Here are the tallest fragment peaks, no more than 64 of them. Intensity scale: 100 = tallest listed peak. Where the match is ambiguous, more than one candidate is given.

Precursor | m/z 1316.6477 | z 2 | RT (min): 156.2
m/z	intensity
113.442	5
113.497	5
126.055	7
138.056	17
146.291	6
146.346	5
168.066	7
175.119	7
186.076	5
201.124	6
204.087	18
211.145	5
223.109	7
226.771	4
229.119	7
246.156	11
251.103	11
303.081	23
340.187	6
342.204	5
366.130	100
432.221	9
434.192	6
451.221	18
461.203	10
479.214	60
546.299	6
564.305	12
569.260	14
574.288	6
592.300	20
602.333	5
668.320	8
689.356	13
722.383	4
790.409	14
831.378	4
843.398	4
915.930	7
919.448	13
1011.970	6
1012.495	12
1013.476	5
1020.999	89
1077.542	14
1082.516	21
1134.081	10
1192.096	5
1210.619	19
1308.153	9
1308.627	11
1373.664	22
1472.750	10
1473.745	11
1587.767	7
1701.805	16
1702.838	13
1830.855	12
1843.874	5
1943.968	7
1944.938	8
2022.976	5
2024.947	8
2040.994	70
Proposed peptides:
#1 SYDLLPIENDVYKYETSGIGEAR, probability 0.99
Monoisotopic mass: 2631.2704 Da
Mass error: +4.0 ppm
Share of listed intensity explained: 76%
Backbone bonds with an ion: 18 of 22
Organism: Homo sapiens
Precursor neutral mass: 2631.281 Da
Order not shown by the fragments: S1-Y2, T16-S17, G18-I19, G20-E21
Identified fragments:
113.442	5	unassigned
113.497	5	unassigned
126.055	7	unassigned
138.056	17	unassigned
146.291	6	unassigned
146.346	5	unassigned
168.066	7	unassigned
175.119	7	y1
186.076	5	unassigned
201.124	6	internal DL-CO
204.087	18	unassigned
211.145	5	internal LP
223.109	7	a2
226.771	4	unassigned
229.119	7	internal DL
246.156	11	y2
251.103	11	b2
303.081	23	unassigned
340.187	6	internal PIE
342.204	5	internal DLL
366.130	100	b3
432.221	9	y4
434.192	6	unassigned
451.221	18	a4
461.203	10	b4-H2O
479.214	60	b4
546.299	6	unassigned
564.305	12	a5
569.260	14	internal PIEND
574.288	6	b5-H2O
592.300	20	b5
602.333	5	y6
668.320	8	unassigned
689.356	13	b6
722.383	4	unassigned
790.409	14	y8
831.378	4	unassigned
843.398	4	unassigned
915.930	7	y16(2+)
919.448	13	y9
1011.970	6	unassigned
1012.495	12	y18-NH3(2+)
1013.476	5	unassigned
1020.999	89	y18(2+)
1077.542	14	y19(2+)
1082.516	21	y10
1134.081	10	y20(2+)
1192.096	5	unassigned
1210.619	19	y11
1308.153	9	unassigned
1308.627	11	unassigned
1373.664	22	y12
1472.750	10	y13
1473.745	11	y13+i
1587.767	7	y14
1701.805	16	y15
1702.838	13	unassigned
1830.855	12	y16
1843.874	5	unassigned
1943.968	7	unassigned
1944.938	8	unassigned
2022.976	5	y18-H2O
2024.947	8	unassigned
2040.994	70	y18

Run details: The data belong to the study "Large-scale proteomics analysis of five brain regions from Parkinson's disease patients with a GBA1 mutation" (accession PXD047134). Taxon: Homo sapiens. Non-targeted proteomics of post-mortem brain tissue from Parkinson's disease patients with a GBA1 mutation, idiopathic Parkinson's disease patients and matched controls. The study asks how protein levels and pathways differ between these groups across five brain regions. Experimental condition: material: brain tissue; clinical group: idiopathic Parkinson's disease. enzyme=trypsin. These are HCD spectra acquired on Q Exactive HF.